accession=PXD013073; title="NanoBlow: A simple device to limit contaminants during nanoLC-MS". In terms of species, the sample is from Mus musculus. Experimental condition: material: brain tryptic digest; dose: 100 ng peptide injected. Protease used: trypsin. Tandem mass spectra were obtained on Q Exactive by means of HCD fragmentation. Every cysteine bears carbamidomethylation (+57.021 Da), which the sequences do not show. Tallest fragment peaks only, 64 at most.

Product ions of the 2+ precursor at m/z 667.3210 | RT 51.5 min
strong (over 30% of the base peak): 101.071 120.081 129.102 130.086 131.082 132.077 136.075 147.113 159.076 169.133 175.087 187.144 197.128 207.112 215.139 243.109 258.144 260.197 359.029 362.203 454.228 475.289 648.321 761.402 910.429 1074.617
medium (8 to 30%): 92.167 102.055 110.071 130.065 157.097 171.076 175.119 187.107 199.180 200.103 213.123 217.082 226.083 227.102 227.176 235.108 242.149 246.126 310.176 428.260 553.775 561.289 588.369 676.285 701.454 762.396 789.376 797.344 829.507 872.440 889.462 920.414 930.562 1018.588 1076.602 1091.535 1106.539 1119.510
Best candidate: NQW(+15.99)QLSADDLK
Confidence: probable
Lower-ranked matches: nothing close
Modifications: oxidation on W3 | Molecular formula: C57H88N16O21 | Calculated monoisotopic mass: 1332.6310 Da | Error: -2.7 ppm | Share of listed intensity explained: 23% | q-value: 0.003 | Measured neutral mass: 1332.627 Da
Annotated peaks: {"y1 +K": 147.113, "y2 +L": 260.197, "y5 +ADD": 561.289, "y6 +S": 648.321, "y7 +L": 761.402, "y8 +Q": 889.462, "y9 +W(+15.99)": 1091.535, "b2 +NQ": 243.109, "y1-18": 129.102, "y1-17": 130.086, "y8-17": 872.440, "b2-17": 226.083, "Q immonium": 101.071}